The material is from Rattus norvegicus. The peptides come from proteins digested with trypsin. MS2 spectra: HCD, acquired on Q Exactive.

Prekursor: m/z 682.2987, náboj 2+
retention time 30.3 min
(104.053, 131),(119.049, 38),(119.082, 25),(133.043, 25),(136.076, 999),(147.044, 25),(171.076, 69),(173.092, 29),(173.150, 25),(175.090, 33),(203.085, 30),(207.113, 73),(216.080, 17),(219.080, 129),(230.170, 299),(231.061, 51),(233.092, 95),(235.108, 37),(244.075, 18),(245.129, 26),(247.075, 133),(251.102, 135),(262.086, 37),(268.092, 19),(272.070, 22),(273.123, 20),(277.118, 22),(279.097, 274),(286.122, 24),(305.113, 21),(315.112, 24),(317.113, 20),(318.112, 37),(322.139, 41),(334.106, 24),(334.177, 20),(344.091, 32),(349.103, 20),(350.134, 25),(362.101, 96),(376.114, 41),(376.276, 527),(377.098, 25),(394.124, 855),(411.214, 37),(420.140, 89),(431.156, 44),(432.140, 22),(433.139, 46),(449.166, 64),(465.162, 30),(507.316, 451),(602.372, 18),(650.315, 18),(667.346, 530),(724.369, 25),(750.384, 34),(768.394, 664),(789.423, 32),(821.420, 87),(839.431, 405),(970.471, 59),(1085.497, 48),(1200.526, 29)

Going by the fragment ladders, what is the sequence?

Precursor m/z = 682.2987, charge = 2+, neutral mass = 1362.583 Da.

Here is the y series, read from the C-terminus and starting from water plus a proton (19.018):
y1 376.276: +357.258 = K(+229.16)
y2 507.316: +131.040 = M
y3 667.346: +160.030 = C(+57.02)
y4 768.394: +101.048 = T
y5 839.431: +71.037 = A
y6 970.471: +131.040 = M
y7 1085.497: +115.026 = D
y8 1200.526: +115.029 = D
MH+ exceeds the last y ion by 163.06, corresponding to Y

For the b series, read from the N-terminus and start from a proton (1.007):
b2 279.097: +278.090 = a gap consistent with D + Y, or F + M, or M + M(+15.99)
b3 394.124: +115.027 = D

Sequence matched: YDDMATC[+57.0215]MK[+229.1629] (theoretical mass 1362.582 Da).

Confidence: 0.99
Peak identities: immonium M (104.053) | immonium C(cam) (133.043) | immonium Y (136.076) | internal AT (173.092) | internal MA-CO (175.090) | internal MA (203.085) | internal DM-CO (219.080) | cleaved tag (230.170) | internal DD (231.061) | internal TC[+57.0215]-H2O (244.075) | internal DM (247.075) | a2 (251.102) | internal TC[+57.0215] (262.086) | b2 (279.097) | internal DMA (318.112) | internal DDM (362.101) | b3-H2O (376.114) | y1 (376.276) | b3 (394.124) | y5-H2O²⁺ (411.214) | internal DDMA (433.139) | y2 (507.316) | y3-NH3 (650.315) | y3 (667.346) | y4-H2O (750.384) | y4 (768.394) | y5-H2O (821.420) | y5 (839.431) | y6 (970.471) | y7 (1085.497) | y8 (1200.526)